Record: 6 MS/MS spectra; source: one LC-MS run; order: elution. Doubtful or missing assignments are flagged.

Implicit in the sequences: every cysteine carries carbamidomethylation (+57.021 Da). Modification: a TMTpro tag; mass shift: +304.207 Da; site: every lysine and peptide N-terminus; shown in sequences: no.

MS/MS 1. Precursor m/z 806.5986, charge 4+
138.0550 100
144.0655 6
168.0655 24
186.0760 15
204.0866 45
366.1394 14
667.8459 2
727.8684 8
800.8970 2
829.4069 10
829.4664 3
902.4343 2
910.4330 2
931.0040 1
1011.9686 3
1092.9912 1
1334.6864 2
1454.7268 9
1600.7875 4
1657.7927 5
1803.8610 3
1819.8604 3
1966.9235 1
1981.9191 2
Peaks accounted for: nothing assigned
Ranked matches: no peptide assigned
Measured neutral mass: 3222.365 Da

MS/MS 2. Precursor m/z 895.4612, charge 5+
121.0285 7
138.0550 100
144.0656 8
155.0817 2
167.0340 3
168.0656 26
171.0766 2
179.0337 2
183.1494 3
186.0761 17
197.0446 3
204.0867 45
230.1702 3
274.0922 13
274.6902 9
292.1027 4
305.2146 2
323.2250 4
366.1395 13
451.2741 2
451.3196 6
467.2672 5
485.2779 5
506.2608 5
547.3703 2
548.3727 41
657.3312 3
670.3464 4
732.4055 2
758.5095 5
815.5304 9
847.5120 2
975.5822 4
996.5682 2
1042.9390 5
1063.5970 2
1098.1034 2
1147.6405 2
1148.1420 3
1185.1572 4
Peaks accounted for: nothing assigned
Ranked matches: unidentified
Measured neutral mass: 4472.270 Da

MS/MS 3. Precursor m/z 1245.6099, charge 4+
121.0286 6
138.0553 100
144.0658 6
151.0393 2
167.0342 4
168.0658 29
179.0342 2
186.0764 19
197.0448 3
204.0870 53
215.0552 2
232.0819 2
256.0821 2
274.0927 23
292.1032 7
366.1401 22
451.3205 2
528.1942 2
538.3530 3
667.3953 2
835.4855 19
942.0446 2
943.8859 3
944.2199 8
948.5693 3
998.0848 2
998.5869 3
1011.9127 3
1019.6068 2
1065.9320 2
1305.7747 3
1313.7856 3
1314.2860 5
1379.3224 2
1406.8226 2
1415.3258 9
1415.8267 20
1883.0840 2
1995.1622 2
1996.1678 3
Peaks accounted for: {"451.3205": "y1 +K", "538.3530": "y2 +S", "667.3953": "y3 +E", "835.4855": "y5 +PA", "948.5693": "y6 +L", "1019.6068": "y7 +A", "138.0553": "oxonium HexNAc fragment", "144.0658": "oxonium HexNAc fragment", "168.0658": "oxonium HexNAc-2H2O", "186.0764": "oxonium HexNAc-H2O", "204.0870": "oxonium HexNAc", "366.1401": "oxonium HexHexNAc", "528.1942": "oxonium Hex2HexNAc", "943.8859": "Y1^3", "1313.7856": "Y0^2", "1415.3258": "Y1^2", "944.2199": "Y1^3+i", "1314.2860": "Y0^2+i", "1415.8267": "Y1^2+i"}
Ranked matches:
* TQLAKNETLALPAESK plus an N-glycan near 2353 Da; its composition is open, probability 0.90
Measured neutral mass: 4978.410 Da

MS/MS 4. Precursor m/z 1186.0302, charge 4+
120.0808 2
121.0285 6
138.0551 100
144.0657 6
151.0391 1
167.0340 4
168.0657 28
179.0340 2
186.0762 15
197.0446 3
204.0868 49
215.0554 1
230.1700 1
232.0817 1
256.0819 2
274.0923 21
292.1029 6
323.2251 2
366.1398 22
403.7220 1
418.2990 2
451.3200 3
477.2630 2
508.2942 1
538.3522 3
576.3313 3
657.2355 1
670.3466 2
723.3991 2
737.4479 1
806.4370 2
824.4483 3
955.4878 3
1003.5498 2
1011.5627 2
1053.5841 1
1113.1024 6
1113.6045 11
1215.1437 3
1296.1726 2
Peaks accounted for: {"451.3200": "y1 +K", "538.3522": "y2 +S", "418.2990": "b1 +I", "138.0551": "oxonium HexNAc fragment", "144.0657": "oxonium HexNAc fragment", "168.0657": "oxonium HexNAc-2H2O", "186.0762": "oxonium HexNAc-H2O", "204.0868": "oxonium HexNAc", "366.1398": "oxonium HexHexNAc", "1011.5627": "Y0^2", "1113.1024": "Y1^2", "1113.6045": "Y1^2+i"}
Ranked matches:
* ITYSIVQTNCSK plus an N-glycan near 2718 Da; its composition is open, taking the precursor as the M+1 isotope peak, probability 0.90
Measured neutral mass: 4740.092 Da

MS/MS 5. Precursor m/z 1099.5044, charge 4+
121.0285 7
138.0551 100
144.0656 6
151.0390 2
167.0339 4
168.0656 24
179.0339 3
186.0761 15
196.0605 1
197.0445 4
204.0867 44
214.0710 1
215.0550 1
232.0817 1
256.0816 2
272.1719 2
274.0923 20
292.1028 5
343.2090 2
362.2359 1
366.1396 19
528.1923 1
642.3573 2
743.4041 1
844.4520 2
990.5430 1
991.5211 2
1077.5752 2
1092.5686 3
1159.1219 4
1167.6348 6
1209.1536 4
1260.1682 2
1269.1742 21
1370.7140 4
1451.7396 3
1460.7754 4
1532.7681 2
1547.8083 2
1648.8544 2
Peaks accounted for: {"272.1719": "y2 +PR", "343.2090": "y3 +A", "642.3573": "y6 +GLE", "743.4041": "y7 +T", "844.4520": "y8 +T", "991.5211": "y9 +F", "1092.5686": "y10 +T", "1460.7754": "y14", "1547.8083": "y15 +S", "1648.8544": "y16 +T", "362.2359": "b1 +G", "138.0551": "oxonium HexNAc fragment", "144.0656": "oxonium HexNAc fragment", "168.0656": "oxonium HexNAc-2H2O", "186.0761": "oxonium HexNAc-H2O", "204.0867": "oxonium HexNAc", "274.0923": "oxonium NeuAc-H2O", "292.1028": "oxonium NeuAc", "366.1396": "oxonium HexHexNAc", "528.1923": "oxonium Hex2HexNAc", "1167.6348": "Y0^2", "1269.1742": "Y1^2", "1370.7140": "Y2^2", "1451.7396": "Y3^2", "1532.7681": "Y4^2"}
Ranked matches:
* GPN[+2059.7349]LTSPASITFTTGLEAPR as its M+1 isotope, probability 0.90
Modifications: an N-glycan of composition HexNAc4Hex5Fuc1NeuAc1 on N3; Calculated monoisotopic mass: 4392.9901 Da; Source protein: Tenascin-X (TNXB, P22105); Measured neutral mass: 4393.988 Da (M+1 peak)

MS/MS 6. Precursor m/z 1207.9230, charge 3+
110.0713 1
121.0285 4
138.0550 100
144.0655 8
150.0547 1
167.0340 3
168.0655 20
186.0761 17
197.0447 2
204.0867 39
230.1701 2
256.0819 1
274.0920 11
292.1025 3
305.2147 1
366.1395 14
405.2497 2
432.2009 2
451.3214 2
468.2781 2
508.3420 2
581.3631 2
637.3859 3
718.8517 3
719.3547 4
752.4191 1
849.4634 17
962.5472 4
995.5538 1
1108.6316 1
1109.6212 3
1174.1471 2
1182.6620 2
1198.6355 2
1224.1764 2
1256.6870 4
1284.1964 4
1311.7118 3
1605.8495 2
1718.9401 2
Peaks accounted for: {"451.3214": "y1 +K", "508.3420": "y2 +G", "637.3859": "y3 +E", "849.4634": "y5 +PD", "962.5472": "y6 +L", "1109.6212": "y7 +F", "1256.6870": "y8 +F", "468.2781": "b1 +Y", "581.3631": "b2 +L", "752.4191": "b4 +GN", "995.5538": "b7 +ATA", "1108.6316": "b8 +I", "138.0550": "oxonium HexNAc fragment", "144.0655": "oxonium HexNAc fragment", "168.0655": "oxonium HexNAc-2H2O", "186.0761": "oxonium HexNAc-H2O", "204.0867": "oxonium HexNAc", "366.1395": "oxonium HexHexNAc", "1182.6620": "Y0^2", "1284.1964": "Y1^2", "305.2147": "whole tag"}
Ranked matches:
* YLGNATAIFFLPDEGK with an N-glycan of about 1257 Da, composition not settled, probability 0.90
Measured neutral mass: 3620.747 Da

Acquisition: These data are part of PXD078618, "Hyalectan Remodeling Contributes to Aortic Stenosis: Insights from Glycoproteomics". The sample was prepared from Homo sapiens. Glycoproteomic profiling of human aortic valve leaflets to study extracellular matrix and proteoglycan (hyalectan) remodeling in calcific aortic valve disease. Control valves from transplant donors were compared with noncalcified and calcified regions of diseased valves, multiplexed by TMTpro labelling with a pooled reference channel. Recorded for this sample: material: aortic valve leaflet; extract: guanidine HCl extract, glycopeptide enriched (HILIC-Z); multiplexed groups: control valve, noncalcified and calcified regions of diseased valve, pooled reference. Proteolysis: trypsin. For these measurements the instrument was Orbitrap Ascend and fragmentation was done by HCD.